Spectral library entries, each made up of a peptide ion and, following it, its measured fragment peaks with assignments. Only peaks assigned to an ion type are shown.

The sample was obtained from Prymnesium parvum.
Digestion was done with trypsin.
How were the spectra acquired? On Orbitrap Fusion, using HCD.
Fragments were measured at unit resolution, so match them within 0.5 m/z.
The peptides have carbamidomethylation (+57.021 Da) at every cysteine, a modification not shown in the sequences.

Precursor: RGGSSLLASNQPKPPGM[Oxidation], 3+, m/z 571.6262
	[136.1, 194] "b3++"
	[166.0, 99] "y1"
	[330.2, 97] "a4"
	[371.9, 114] "b8++"
	[417.2, 1000] "y4"
	[418.3, 153] "y4 13C"
	[445.2, 124] "b5"
	[530.4, 151] "a6"
	[536.3, 111] "b11++"
	[541.3, 104] "b6-NH3"
	[558.3, 851] "b6"
	[559.3, 179] "b6 13C"
	[642.4, 719] "y6"
	[643.4, 326] "y6 13C"
	[671.5, 448] "b7"
	[672.3, 150] "b7 13C"
	[742.5, 380] "b8"
	[743.5, 139] "b8 13C"
	[779.4, 99] "y16++"
	[829.4, 142] "b9"
	[943.6, 95] "b10"
Probability: 0.99

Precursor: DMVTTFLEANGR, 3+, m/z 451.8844
	[120.1, 573] "imm(F)"
	[175.1, 324] "y1"
	[219.2, 329] "a2"
	[247.1, 472] "b2"
	[346.2, 441] "y3 or b3"
	[417.3, 838] "y4"
	[505.2, 157] "y9++ or b9++"
	[528.2, 200] "y5-H2O"
	[530.3, 245] "b5-H2O"
	[546.3, 1000] "y5"
	[659.4, 305] "y6"
Probability: 0.99

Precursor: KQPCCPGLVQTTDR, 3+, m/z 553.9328
	[158.0, 235] "y1-NH3"
	[175.2, 844] "y1"
	[239.2, 369] "b2-H2O"
	[257.2, 221] "b2"
	[290.1, 234] "y2"
	[391.2, 346] "y3"
	[492.2, 949] "y4"
	[493.2, 366] "y4 13C"
	[620.4, 1000] "y5"
	[621.4, 374] "y5 13C"
	[635.3, 351] "b11++"
	[657.2, 263] "b5-NH3"
	[693.3, 221] "y12-H2O++"
	[719.4, 767] "y6"
	[828.4, 448] "b7"
	[829.3, 266] "b7 13C"
	[941.5, 258] "b8"
Probability: 0.99

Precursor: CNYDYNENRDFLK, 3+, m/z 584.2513
	[136.1, 1000] "imm(Y)"
	[147.2, 744] "y1"
	[258.1, 289] "b2-NH3"
	[260.2, 202] "y2"
	[275.1, 441] "b2"
	[407.3, 228] "y3"
	[421.2, 112] "b3-NH3"
	[518.4, 207] "y8++"
	[536.1, 138] "b4-NH3"
	[578.5, 125] "prec-H2O+++"
	[599.8, 503] "y9++"
	[657.3, 382] "y10++"
	[738.9, 434] "y11++"
	[792.5, 238] "y6"
	[793.4, 109] "y6 13C"
	[795.8, 179] "y12++"
	[921.5, 114] "y7"
	[1035.5, 179] "y8"
	[1313.6, 121] "y10"
Probability: 0.99

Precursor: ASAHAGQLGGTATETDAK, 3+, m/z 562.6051
	[147.2, 336] "y1"
	[159.1, 139] "b2"
	[218.2, 381] "y2"
	[333.2, 135] "y3"
	[367.2, 135] "b4"
	[434.2, 201] "y4"
	[545.3, 1000] "y5-H2O"
	[623.3, 313] "b7"
	[664.4, 254] "y6"
	[735.2, 121] "y7 or b16++"
	[736.4, 228] "b8"
	[951.5, 147] "b11"
Probability: 0.99